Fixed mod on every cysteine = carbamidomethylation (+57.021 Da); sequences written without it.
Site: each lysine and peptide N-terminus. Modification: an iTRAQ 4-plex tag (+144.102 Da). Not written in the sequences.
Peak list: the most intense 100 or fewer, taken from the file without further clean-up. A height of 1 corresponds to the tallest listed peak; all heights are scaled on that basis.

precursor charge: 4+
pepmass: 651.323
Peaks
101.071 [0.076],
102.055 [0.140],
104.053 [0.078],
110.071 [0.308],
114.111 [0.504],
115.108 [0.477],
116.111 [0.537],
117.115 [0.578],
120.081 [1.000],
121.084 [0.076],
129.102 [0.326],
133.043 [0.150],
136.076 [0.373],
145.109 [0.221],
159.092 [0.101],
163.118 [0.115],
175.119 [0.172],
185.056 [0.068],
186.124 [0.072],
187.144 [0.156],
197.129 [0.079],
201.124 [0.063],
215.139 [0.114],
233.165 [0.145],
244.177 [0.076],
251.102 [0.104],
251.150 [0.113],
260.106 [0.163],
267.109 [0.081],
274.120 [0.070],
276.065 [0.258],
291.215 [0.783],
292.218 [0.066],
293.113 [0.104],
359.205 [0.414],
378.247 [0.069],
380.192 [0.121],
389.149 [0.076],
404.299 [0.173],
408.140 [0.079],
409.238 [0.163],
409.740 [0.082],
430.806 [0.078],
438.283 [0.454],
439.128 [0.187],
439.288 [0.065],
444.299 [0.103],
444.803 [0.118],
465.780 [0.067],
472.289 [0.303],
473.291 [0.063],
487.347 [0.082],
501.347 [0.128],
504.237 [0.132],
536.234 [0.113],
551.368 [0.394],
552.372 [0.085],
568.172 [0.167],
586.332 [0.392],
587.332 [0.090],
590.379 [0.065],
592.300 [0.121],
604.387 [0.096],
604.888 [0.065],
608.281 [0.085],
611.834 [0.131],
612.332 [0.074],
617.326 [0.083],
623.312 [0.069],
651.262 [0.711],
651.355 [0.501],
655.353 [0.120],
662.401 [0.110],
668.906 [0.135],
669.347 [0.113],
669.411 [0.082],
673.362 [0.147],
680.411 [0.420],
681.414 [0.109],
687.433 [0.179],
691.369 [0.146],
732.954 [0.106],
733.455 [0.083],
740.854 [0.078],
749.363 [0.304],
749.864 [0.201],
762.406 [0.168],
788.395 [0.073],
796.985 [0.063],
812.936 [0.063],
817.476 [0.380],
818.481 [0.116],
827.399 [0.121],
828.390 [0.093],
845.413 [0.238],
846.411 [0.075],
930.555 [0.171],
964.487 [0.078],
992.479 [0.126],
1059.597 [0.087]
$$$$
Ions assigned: 291.215 [y1 +K], 438.283 [y2 +F], 551.368 [y3 +L], 680.411 [y4 +E], 817.476 [y5 +H], 409.238 [y5²⁺], 930.555 [y6 +L], 465.780 [y6²⁺], 1059.597 [y7 +E], 611.834 [y8²⁺ +Y], 669.347 [y9²⁺ +D], 749.363 [y10²⁺ +C], 244.177 [b1 +V], 359.205 [b2 +D], 472.289 [b3 +L], 586.332 [b4 +N], 673.362 [b5 +S], 788.395 [b6 +N[Deamidated]], 845.413 [b7 +G], 992.479 [b8 +F], 662.401 [y4-H2O], 740.854 [y10-NH3²⁺], 655.353 [b5-H2O], 827.399 [b7-H2O], 828.390 [b7-NH3], 444.299 [a3], 964.487 [a8], 251.150 [int LH], 267.109 [int HE], 274.120 [int IC], 276.065 [int CD], 293.113 [int YE], 380.192 [int ELH], 389.149 [int ICD], 408.140 [int DYE], 439.128 [int CDY], 568.172 [int CDYE], 102.055 [immonium E], 110.071 [immonium H], 120.081 [immonium F], 133.043 [immonium C(cam)], 136.076 [immonium Y], 145.109 [whole tag], 114.111 [reporter], 115.108 [reporter], 116.111 [reporter], 117.115 [reporter], 121.084 [immonium F M+1], 292.218 [y1 M+1], 409.740 [y5²⁺ M+1], 439.288 [y2 M+1], 473.291 [b3 M+1], 552.372 [y3 M+1], 587.332 [b4 M+1], 612.332 [y8²⁺ M+1], 681.414 [y4 M+1], 749.864 [y10²⁺ M+1], 818.481 [y5 M+1], 846.411 [b7 M+1]
Peptide: VDLNSN[Deamidated]GFICDYELHELFK
Confidence: 0.98
PTMs: deamidation on N6
Molecular formula: C112[13C]6H176N26[15N]2O36S
Calculated mass: 2601.2665 Da
Explained intensity: 69%
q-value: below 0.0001
Taxon: Mus musculus

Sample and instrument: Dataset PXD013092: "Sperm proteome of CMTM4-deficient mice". This one is from Mus musculus. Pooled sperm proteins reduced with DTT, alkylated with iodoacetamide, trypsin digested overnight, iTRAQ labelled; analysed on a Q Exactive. Sample details: material: sperm; itraq mix: Cmtm4 knockout and wild type. Protein cleavage by trypsin. Acquisition was done on Q Exactive.